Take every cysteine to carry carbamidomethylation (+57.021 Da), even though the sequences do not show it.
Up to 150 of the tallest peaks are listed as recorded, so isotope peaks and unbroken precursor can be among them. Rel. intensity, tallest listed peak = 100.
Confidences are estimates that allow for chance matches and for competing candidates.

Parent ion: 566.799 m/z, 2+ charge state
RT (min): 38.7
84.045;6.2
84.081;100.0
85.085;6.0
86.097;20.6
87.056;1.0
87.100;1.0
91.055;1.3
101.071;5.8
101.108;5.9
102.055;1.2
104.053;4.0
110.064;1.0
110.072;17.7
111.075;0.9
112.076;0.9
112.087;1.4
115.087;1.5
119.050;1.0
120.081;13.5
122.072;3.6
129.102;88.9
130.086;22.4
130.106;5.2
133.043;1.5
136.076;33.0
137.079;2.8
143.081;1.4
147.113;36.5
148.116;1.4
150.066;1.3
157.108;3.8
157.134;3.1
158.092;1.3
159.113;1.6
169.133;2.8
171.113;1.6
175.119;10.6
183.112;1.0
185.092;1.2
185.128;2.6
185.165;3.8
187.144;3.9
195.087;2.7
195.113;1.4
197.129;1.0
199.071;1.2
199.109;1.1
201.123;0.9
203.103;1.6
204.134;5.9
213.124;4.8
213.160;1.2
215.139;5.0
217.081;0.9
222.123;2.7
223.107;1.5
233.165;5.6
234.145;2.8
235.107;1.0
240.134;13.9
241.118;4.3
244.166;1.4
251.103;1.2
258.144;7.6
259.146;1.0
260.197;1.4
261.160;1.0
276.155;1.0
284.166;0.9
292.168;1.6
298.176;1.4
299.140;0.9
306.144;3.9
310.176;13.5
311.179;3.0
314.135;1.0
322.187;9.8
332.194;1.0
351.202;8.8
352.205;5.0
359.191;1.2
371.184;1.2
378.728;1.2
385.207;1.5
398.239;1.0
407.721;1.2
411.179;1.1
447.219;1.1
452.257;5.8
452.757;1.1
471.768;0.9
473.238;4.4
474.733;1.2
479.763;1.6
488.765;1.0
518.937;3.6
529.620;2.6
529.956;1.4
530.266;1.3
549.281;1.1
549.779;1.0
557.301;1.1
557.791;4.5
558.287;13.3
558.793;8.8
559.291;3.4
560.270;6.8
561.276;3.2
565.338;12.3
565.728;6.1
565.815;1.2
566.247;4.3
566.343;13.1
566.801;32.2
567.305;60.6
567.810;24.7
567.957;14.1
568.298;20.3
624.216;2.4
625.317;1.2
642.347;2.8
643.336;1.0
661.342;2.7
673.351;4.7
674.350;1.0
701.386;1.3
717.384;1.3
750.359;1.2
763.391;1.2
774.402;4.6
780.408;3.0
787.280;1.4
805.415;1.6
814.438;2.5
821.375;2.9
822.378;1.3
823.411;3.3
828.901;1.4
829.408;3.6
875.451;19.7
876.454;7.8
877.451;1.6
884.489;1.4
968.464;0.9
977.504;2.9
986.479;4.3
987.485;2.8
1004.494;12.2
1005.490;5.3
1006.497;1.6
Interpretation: KETTLSYYK
Chance of being right: 0.99
PTMs: none | Elemental formula: C52H81N11O17 | Calculated monoisotopic mass: 1131.5812 Da | Source protein: Fermitin family homolog 3 (FERMT3, Q86UX7) | Organism: Homo sapiens | Measured neutral mass: 1131.583 Da | Order taken from the database: none
Annotated peaks: 84.05: imm E-H2O, 84.08: imm K-NH3, 85.09: imm K-NH3 iso1, 86.10: imm L/I, 87.10: imm L/I iso1, 101.11: a1+, 102.06: imm E, 129.10: y1-H2O+, 130.09: y1-NH3+, 130.11: y1-H2O+ iso1, 136.08: imm Y, 137.08: imm Y iso1, 147.11: y1+, 148.12: y1+ iso1, 240.13: b2-H2O+, 241.12: b2-NH3+, 258.14: b2+, 259.15: b2+ iso1, 310.18: y2+, 311.18: y2+ iso1, 359.19: b3+, 473.24: y3+, 557.79: precursor-H2O++, 558.29: precursor-NH3++, 558.79: precursor-NH3++ iso1, 559.29: precursor-NH3++ iso2, 560.27: y4+, 561.28: y4+ iso1, 642.35: b6-H2O+, 643.34: b6-NH3+, 673.35: y5+, 674.35: y5+ iso1, 774.40: y6+, 805.42: b7-H2O+, 823.41: b7+, 875.45: y7+, 876.45: y7+ iso1, 877.45: y7+ iso2, 968.46: b8-H2O+, 986.48: b8+, 987.49: b8+ iso1, 1004.49: y8+, 1005.49: y8+ iso1, 1006.50: y8+ iso2

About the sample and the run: Sample source (organism): Homo sapiens. Fragment ions were generated by HCD.